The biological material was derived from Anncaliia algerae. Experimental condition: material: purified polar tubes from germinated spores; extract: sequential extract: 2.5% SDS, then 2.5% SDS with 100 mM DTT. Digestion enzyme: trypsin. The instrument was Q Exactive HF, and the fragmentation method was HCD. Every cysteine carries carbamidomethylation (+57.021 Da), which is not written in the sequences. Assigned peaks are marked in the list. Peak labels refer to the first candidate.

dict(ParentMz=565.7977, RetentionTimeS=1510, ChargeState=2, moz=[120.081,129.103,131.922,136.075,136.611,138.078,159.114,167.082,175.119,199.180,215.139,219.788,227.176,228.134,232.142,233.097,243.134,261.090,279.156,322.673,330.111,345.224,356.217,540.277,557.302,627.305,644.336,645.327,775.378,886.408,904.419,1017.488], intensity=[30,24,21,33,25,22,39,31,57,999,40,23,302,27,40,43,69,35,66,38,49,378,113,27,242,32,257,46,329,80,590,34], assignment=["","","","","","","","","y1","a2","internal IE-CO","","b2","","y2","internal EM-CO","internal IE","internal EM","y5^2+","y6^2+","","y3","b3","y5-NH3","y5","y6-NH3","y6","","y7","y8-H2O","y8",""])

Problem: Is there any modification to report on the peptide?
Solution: Modifications to report: none.

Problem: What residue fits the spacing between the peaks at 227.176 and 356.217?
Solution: A residue mass of 129.043, that of glutamate (E), matches the observed gap of 129.041.

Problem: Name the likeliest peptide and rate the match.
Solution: LIEMSPDLGR, near certain

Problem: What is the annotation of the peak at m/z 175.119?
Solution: The ion at m/z 175.119 is y1, corresponding to the last residue (R), charge 1+.

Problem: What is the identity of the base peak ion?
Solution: mz=199.180; ion=a2; description=the first 2 residues (LI), charge 1+, minus CO